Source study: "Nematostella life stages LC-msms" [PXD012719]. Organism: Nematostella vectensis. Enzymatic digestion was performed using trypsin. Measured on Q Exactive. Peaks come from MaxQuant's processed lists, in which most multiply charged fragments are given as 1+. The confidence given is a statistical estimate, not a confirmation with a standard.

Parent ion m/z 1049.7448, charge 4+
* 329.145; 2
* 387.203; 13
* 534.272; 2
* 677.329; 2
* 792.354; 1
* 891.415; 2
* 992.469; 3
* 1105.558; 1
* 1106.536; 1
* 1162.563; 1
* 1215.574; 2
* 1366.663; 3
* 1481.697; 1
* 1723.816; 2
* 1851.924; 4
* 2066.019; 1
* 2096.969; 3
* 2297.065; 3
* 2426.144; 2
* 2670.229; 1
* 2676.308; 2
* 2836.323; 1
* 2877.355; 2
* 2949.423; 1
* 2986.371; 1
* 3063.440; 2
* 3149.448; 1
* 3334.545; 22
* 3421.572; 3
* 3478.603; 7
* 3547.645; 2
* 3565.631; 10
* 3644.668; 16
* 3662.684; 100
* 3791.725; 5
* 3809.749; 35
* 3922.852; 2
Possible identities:
1) SWIFPSGSPSSGEAEHLMTEVDKNKDNFLTVDEIMER: firm, 99%
Calculated monoisotopic mass: 4194.9514 Da
Backbone bonds with an ion: 19 of 36
Species: Nematostella vectensis
Measured neutral mass: 4194.950 Da
What each peak is:
* 329.145; 2 "internal PSGS"
* 387.203; 13 "b3"
* 534.272; 2 "b4"
* 677.329; 2 "y5"
* 792.354; 1 "y6"
* 891.415; 2 "y7"
* 992.469; 3 "y8"
* 1105.558; 1 "y9"
* 1106.536; 1 "unknown"
* 1162.563; 1 "unknown"
* 1215.574; 2 "unknown"
* 1366.663; 3 "y11"
* 1481.697; 1 "y12"
* 1723.816; 2 "y14"
* 1851.924; 4 "y15"
* 2066.019; 1 "y17"
* 2096.969; 3 "unknown"
* 2297.065; 3 "unknown"
* 2426.144; 2 "unknown"
* 2670.229; 1 "unknown"
* 2676.308; 2 "unknown"
* 2836.323; 1 "unknown"
* 2877.355; 2 "y24"
* 2949.423; 1 "unknown"
* 2986.371; 1 "unknown"
* 3063.440; 2 "y26"
* 3149.448; 1 "unknown"
* 3334.545; 22 "y29"
* 3421.572; 3 "y30"
* 3478.603; 7 "y31"
* 3547.645; 2 "y32-H2O"
* 3565.631; 10 "y32"
* 3644.668; 16 "y33-H2O"
* 3662.684; 100 "y33"
* 3791.725; 5 "y34-H2O"
* 3809.749; 35 "y34"
* 3922.852; 2 "y35"